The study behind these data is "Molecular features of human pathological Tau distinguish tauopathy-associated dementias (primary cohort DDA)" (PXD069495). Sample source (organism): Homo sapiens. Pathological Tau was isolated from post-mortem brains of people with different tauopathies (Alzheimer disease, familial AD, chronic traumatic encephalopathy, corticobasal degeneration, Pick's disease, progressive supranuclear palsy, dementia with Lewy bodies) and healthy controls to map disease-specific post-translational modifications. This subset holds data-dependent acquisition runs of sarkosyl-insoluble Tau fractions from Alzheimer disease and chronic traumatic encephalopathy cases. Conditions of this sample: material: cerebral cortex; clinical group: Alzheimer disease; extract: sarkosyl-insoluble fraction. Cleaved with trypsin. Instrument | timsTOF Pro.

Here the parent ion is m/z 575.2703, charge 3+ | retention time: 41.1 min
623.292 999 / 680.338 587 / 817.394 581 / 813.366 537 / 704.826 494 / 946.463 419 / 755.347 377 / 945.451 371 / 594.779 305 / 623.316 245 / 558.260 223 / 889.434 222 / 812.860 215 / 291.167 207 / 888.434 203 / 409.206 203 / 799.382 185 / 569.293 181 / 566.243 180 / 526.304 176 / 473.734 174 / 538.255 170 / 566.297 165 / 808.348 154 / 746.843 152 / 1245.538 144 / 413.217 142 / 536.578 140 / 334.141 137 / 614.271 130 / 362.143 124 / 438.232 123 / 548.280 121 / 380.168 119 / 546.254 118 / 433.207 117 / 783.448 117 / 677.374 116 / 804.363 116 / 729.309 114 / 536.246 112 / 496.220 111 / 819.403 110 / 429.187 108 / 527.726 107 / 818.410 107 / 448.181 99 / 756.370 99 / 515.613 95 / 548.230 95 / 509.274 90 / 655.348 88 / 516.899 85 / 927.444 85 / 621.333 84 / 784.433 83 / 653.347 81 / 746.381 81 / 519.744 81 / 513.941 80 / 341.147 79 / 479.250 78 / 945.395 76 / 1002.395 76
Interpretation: VDTYGGWGAHGGGAFSGK (99%)
PTMs: none | Error: +8.1 ppm | Intensity explained: 54% | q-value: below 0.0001 | Residues whose order the peaks leave open: G6-W7, S16-K18
Fragment assignments:
- y3, 291.167
- y9++, 409.206
- y4, 438.232
- y5, 509.274
- y6-H2O, 548.280
- y6, 566.297
- y13++, 594.779
- y14++, 623.292
- y7, 623.316
- y8, 680.338
- y15++, 704.826
- y16-NH3++, 746.843
- y16++, 755.347
- y9-H2O, 799.382
- y17++, 812.860
- y9, 817.394
- y10, 888.434
- y10 isotope, 889.434
- y11-H2O, 927.444
- y11, 945.451
- y11 isotope, 946.463